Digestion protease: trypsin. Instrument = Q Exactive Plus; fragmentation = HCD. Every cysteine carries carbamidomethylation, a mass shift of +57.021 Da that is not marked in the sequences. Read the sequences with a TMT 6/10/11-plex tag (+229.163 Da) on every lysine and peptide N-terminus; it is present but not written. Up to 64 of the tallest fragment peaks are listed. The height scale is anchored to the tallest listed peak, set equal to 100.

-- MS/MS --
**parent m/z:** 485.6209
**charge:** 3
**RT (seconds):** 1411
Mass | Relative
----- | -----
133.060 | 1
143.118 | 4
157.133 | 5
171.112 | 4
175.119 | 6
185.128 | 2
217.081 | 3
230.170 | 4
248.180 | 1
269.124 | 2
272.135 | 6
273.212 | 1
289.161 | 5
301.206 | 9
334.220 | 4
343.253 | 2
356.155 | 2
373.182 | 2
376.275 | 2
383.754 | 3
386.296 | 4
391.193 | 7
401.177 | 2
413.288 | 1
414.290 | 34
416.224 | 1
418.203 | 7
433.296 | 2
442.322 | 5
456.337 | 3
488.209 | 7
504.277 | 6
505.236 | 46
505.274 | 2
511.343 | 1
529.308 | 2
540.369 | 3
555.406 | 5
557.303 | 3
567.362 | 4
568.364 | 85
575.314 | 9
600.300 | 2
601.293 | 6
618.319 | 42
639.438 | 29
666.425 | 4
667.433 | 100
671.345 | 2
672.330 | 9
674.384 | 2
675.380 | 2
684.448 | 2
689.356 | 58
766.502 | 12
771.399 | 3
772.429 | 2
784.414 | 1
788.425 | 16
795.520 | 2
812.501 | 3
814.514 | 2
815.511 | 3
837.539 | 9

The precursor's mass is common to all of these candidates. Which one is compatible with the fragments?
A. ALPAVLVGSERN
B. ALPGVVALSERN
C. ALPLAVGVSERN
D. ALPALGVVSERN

B, peptide ALPGVVALSERN.

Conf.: near certain, 99%
Identified fragments: 133.06 [y1] | 289.16 [y2] | 418.20 [y3] | 505.24 [y4] | 618.32 [y5] | 689.36 [y6] | 788.43 [y7] | 301.21 [b1] | 414.29 [b2] | 511.34 [b3] | 568.36 [b4] | 667.43 [b5] | 766.50 [b6] | 837.54 [b7] | 272.14 [y2-NH3] | 401.18 [y3-NH3] | 488.21 [y4-NH3] | 601.29 [y5-NH3] | 671.35 [y6-H2O] | 672.33 [y6-NH3] | 771.40 [y7-NH3] | 273.21 [a1] | 386.30 [a2] | 540.37 [a4] | 639.44 [a5] | 143.12 [int. VA-CO] | 157.13 [int. AL-CO] | 171.11 [int. VA] | 185.13 [int. AL] | 217.08 [int. SE] | 373.18 [int. SER] | 230.17 [whole tag]
Looks chimeric with: VLIEPSINSVR, 3+, precursor 485.96. Ions: 175.12 [y1] | 442.32 [b2] | 555.41 [b3] | 675.38 [y6] | 684.45 [b4] | 772.43 [y7]